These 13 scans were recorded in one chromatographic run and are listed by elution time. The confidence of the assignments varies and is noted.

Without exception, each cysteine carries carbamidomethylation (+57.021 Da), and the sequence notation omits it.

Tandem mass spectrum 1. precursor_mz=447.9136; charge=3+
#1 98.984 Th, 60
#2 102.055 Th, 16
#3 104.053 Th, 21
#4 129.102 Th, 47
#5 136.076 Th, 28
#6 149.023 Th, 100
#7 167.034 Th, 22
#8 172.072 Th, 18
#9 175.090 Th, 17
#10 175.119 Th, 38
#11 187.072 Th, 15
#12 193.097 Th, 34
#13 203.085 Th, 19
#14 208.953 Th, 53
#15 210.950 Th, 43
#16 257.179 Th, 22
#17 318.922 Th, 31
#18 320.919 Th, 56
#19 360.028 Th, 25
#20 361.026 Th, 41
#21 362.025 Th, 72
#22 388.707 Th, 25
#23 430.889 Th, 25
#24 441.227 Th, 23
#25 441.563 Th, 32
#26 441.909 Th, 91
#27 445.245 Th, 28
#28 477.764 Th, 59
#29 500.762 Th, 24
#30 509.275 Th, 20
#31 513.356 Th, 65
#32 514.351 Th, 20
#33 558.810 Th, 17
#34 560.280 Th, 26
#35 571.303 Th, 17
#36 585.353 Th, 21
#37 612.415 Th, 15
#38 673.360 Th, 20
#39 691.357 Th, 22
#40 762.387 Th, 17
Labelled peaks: {"y1": 175.119, "y7^2": 388.707, "y8^2": 445.245, "y9^2": 509.275, "y10^2": 558.810, "y9-NH3^2": 500.762, "precursor-H2O^3": 441.909, "immonium E": 102.055}
Call: QPVQLASGETRR [90%]
Intensity explained: 19% | Bond coverage: 5 of 11 | Observed mass: 1340.719 Da

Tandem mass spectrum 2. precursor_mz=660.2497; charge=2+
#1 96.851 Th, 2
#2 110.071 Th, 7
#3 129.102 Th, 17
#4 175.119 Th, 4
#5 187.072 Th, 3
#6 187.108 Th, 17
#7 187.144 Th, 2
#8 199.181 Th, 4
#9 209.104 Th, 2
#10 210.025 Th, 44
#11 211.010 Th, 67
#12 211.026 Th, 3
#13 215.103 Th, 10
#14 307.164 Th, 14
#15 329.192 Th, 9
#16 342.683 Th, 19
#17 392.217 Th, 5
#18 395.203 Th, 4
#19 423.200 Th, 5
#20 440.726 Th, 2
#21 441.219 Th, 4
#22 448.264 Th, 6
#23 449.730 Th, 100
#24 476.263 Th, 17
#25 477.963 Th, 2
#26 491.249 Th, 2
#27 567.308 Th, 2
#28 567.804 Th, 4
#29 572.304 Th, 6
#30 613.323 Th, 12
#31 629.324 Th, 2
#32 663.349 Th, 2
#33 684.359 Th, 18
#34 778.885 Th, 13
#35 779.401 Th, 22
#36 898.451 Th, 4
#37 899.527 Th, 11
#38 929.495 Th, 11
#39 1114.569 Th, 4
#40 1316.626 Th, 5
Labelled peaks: no ion series assigned
Call: not identified
Observed mass: 1318.485 Da

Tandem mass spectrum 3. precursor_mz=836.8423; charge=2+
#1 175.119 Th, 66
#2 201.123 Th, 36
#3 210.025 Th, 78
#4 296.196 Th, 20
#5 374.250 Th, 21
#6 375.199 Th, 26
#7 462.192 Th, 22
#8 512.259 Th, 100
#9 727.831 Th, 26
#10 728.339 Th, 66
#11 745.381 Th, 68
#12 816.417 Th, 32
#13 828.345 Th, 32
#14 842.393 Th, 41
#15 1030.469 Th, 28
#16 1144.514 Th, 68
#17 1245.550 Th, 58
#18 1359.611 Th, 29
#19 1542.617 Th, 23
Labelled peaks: no ion series assigned
Call: unidentified
Observed mass: 1671.670 Da

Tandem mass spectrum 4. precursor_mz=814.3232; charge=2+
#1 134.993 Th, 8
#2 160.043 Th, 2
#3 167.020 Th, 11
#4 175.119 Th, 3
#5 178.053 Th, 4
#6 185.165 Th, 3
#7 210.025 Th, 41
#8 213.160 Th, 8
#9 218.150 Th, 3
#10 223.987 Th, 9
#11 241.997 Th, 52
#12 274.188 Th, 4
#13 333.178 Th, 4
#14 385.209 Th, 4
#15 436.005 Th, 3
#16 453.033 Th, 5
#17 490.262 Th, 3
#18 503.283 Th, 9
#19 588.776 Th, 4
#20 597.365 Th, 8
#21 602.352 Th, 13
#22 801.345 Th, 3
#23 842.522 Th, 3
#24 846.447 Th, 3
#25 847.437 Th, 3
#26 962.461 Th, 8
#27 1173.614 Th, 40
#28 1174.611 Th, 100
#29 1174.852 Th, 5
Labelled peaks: no ion series assigned
Call: unassigned
Observed mass: 1626.632 Da

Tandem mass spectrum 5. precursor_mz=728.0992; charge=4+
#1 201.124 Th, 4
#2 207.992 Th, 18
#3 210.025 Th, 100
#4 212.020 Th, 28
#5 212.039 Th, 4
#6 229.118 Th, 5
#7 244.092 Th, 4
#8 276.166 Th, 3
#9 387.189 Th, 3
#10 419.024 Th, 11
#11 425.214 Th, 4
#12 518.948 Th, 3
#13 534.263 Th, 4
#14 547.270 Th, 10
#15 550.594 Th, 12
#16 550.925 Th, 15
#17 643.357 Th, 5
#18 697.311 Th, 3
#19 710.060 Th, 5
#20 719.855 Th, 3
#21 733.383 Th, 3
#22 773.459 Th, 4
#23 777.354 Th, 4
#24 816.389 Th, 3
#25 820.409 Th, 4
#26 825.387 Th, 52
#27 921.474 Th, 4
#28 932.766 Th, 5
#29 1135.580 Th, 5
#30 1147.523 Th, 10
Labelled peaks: {"y3": 425.214, "y9^2": 547.270, "y14^2": 825.387, "y14^3": 550.594, "y26^3": 932.766, "b2": 229.118, "b4": 387.189, "b12": 1147.523, "y14-H2O^2": 816.389, "b15-H2O^2": 719.855, "a2": 201.124, "y14^3 13C": 550.925}
Call: LDGTSDKTGTGNLPVMNDGKPRDDYSR [90%]
Intensity explained: 37% | Bond coverage: 7 of 26 | Observed mass: 2908.368 Da

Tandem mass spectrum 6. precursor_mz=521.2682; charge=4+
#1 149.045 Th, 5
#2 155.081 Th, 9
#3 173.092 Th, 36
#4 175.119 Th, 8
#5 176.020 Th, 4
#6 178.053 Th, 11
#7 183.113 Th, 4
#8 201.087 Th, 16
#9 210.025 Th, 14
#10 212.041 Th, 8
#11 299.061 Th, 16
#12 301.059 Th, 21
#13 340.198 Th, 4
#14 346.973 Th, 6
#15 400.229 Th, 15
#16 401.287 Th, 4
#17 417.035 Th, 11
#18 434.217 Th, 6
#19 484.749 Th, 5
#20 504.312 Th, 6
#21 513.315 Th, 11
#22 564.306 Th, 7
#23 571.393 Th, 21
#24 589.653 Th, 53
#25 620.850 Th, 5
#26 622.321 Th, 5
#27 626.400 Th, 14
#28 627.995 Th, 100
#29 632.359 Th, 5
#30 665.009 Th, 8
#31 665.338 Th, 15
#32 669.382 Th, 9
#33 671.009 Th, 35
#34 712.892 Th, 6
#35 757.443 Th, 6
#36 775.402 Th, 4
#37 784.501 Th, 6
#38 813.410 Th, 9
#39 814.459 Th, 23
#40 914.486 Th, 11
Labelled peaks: {"y1": 175.119, "y3": 434.217, "y8": 914.486, "y10^2": 564.306, "y11^2": 620.850, "y12^2": 669.382, "y13^2": 712.892, "y16^3": 589.653, "y17^3": 627.995, "y18^3": 671.009, "b2": 201.087, "a2": 173.092}
Call: AEDGERSPIGRPLGNVVCR [99%]
Intensity explained: 52% | Bond coverage: 10 of 18 | Observed mass: 2081.044 Da

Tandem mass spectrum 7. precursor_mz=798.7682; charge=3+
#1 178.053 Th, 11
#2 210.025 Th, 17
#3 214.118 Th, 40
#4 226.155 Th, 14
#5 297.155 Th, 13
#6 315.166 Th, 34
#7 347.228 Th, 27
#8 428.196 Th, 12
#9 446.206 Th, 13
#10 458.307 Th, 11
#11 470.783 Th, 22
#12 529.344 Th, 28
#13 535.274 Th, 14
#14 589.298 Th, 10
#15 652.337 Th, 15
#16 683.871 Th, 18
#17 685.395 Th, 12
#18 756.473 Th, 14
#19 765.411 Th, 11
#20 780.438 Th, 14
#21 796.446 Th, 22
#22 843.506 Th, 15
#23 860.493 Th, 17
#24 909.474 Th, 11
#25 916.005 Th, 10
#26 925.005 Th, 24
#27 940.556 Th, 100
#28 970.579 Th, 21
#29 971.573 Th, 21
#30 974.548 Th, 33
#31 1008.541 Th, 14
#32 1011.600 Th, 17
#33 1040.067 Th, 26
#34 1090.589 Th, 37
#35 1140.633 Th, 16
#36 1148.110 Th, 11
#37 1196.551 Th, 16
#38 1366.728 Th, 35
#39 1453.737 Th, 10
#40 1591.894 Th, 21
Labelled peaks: no ion series assigned
Call: no confident match
Observed mass: 2393.283 Da

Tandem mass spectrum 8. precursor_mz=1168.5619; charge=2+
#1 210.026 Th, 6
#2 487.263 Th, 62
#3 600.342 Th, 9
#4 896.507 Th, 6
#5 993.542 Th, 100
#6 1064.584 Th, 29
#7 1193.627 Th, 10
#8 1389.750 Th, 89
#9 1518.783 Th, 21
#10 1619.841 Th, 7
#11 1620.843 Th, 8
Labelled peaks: {"y5": 487.263, "y6": 600.342, "y10": 993.542, "y11": 1064.584, "y12": 1193.627, "y14": 1389.750, "y15": 1518.783, "y16": 1619.841, "y16 13C": 1620.843}
Call: AWTDGDATEPVEAPPQALPGSAR [90%]
Intensity explained: 97% | Bond coverage: 8 of 22 | Observed mass: 2335.109 Da

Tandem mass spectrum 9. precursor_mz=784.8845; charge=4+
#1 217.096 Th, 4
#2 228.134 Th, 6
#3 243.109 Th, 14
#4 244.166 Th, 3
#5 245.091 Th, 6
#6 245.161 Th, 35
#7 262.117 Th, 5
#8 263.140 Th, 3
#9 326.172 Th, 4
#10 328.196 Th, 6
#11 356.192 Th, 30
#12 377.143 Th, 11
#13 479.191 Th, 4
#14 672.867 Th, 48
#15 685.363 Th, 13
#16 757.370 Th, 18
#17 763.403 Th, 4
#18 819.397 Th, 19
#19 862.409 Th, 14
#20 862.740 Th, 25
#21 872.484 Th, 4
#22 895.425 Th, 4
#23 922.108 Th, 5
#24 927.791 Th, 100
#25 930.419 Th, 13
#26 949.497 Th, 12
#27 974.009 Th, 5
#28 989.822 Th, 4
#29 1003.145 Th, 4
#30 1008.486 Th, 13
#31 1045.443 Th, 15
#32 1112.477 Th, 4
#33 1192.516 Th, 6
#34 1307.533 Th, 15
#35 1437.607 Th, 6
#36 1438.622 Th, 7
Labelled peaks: {"y12^2": 672.867, "y17^2": 949.497, "y20^3": 757.370, "y21^3": 819.397, "y22^3": 862.409, "y23^3": 895.425, "y24^3": 927.791, "y27^3": 1008.486, "b3": 228.134, "b4": 356.192, "a4": 328.196, "internal GGQ": 243.109, "internal PVE": 326.172, "y22^3 13C": 862.740}
Call: LGGQPVEWPCDRPQGDNREALAESVSLR [90%]
Intensity explained: 64% | Bond coverage: 9 of 27 | Observed mass: 3135.509 Da

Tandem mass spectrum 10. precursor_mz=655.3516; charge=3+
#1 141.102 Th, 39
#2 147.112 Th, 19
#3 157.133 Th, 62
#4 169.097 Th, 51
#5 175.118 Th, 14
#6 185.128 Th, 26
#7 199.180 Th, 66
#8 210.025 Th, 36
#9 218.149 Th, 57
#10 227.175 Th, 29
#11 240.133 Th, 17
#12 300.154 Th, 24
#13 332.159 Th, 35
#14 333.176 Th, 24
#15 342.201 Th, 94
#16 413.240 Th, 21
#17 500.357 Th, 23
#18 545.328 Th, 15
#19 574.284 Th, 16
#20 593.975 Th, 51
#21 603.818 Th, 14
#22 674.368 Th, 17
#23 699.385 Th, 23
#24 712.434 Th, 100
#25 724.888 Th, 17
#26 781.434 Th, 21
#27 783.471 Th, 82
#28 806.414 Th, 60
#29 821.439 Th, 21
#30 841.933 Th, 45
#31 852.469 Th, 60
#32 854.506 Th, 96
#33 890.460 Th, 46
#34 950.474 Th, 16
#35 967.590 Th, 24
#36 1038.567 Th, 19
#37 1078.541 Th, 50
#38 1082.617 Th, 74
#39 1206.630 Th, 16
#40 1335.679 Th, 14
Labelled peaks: {"y1": 147.112, "y2": 218.149, "y3": 333.176, "y5": 545.328, "y6": 674.368, "y7": 821.439, "y8": 950.474, "y10": 1078.541, "y11": 1206.630, "y11^2": 603.818, "y12": 1335.679, "y13^2": 724.888, "y14^2": 806.414, "y15^2": 841.933, "y16^2": 890.460, "y16^3": 593.975, "b2": 185.128, "a2": 157.133, "internal PAY": 332.159, "internal PAYIE": 574.284}
Call: ALPAYIEKGAEFELVDAK [99%]
Intensity explained: 41% | Bond coverage: 14 of 17 | Observed mass: 1963.033 Da
Looks chimeric with: LLDLAAPDIIVR/2 at m/z 654.90, with y1 175.118, b2 227.175, b3 342.201, y4 500.357, y6 712.434, y7 783.471, y8 854.506, y9 967.590, y10 1082.617

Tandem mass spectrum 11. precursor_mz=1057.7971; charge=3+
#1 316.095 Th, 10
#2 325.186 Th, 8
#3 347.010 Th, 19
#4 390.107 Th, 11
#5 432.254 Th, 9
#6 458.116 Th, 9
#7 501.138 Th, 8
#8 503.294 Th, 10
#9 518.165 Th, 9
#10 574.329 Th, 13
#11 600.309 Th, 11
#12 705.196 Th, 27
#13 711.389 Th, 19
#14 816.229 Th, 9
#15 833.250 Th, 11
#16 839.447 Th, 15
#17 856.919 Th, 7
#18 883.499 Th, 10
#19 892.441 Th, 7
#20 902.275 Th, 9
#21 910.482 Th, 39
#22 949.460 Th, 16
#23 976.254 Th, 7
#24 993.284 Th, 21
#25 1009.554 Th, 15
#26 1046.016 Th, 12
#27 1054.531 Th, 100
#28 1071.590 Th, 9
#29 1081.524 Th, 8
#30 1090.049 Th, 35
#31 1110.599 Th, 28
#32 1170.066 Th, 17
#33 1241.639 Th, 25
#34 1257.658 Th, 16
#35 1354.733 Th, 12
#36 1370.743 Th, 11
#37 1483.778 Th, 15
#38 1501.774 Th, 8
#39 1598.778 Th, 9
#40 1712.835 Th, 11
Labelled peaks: no ion series assigned
Call: unknown
Observed mass: 3170.369 Da

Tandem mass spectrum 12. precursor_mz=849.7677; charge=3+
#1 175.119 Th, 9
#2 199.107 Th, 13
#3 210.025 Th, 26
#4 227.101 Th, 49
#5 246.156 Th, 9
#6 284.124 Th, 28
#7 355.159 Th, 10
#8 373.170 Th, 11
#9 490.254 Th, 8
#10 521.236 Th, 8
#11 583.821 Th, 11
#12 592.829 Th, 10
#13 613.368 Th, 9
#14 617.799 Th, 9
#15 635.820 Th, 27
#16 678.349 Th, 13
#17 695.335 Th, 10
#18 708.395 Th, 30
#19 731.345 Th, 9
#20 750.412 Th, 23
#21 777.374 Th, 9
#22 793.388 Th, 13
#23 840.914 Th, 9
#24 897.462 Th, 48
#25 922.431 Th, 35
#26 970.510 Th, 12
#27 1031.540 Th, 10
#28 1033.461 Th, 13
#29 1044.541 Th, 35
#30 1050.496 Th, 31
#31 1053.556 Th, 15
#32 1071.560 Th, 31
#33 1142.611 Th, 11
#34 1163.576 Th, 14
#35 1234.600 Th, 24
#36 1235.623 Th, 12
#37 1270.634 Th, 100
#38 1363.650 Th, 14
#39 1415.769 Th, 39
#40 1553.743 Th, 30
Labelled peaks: {"y6": 678.349, "y7": 793.388, "y8": 922.431, "y9": 1050.496, "y10": 1163.576, "y11": 1234.600, "y11^2": 617.799, "y12": 1363.650, "y19^2": 1031.540, "b4": 373.170, "b10": 970.510, "b11": 1071.560, "b12^2": 592.829, "y9-NH3": 1033.461, "b4-H2O": 355.159, "b11-H2O": 1053.556, "b12-H2O^2": 583.821}
Call: GVTDIKADVATIEALQEDVKGSCK [90%]
Intensity explained: 33% | Bond coverage: 11 of 23 | Observed mass: 2546.281 Da

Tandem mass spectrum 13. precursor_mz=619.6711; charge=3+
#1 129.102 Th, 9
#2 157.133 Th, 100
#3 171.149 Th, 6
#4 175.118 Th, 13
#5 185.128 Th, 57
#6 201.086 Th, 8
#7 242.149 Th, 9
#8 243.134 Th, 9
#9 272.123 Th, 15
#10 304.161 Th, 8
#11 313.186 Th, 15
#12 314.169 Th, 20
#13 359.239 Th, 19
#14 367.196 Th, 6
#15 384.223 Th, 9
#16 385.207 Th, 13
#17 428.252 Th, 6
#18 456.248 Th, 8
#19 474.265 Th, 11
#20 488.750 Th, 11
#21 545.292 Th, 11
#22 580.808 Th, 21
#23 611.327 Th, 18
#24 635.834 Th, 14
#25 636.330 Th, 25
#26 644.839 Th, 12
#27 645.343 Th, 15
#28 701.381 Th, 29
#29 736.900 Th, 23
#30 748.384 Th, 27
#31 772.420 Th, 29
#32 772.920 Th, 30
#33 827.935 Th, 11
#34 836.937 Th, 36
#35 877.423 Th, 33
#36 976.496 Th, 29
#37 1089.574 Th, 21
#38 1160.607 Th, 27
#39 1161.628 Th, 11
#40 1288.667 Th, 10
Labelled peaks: {"y1": 175.118, "y3": 359.239, "y4": 474.265, "y5": 611.327, "y6": 748.384, "y7": 877.423, "y8": 976.496, "y8^2": 488.750, "y9": 1089.574, "y9^2": 545.292, "y10": 1160.607, "y10^2": 580.808, "y11": 1288.667, "y11^2": 644.839, "y12^2": 701.381, "y13^2": 736.900, "y14^2": 772.420, "y15^2": 836.937, "b2": 185.128, "b3": 314.169, "b4": 385.207, "b5": 456.248, "y11-H2O^2": 635.834, "y11-NH3^2": 636.330, "y15-H2O^2": 827.935, "b4-H2O": 367.196, "a2": 157.133, "a5": 428.252, "internal EA": 201.086, "internal LQ": 242.149, "internal LE": 243.134, "internal EAA": 272.123, "internal ALQ": 313.186, "internal AALQ": 384.223, "y11^2 13C": 645.343, "y14^2 13C": 772.920}
Call: ALEAALQALVEHHDALR [99%]
Intensity explained: 96% | Bond coverage: 14 of 16 | Observed mass: 1855.991 Da

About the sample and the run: Species of origin: Pseudomonas aeruginosa PAO1. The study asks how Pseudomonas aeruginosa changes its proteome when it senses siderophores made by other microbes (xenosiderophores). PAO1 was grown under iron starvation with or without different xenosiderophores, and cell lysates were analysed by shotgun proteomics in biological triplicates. Recorded for this sample: strain: PAO1; material: cell lysate; medium: iron-starvation medium. The digest was prepared with trypsin. The mass spectrometer was Q Exactive.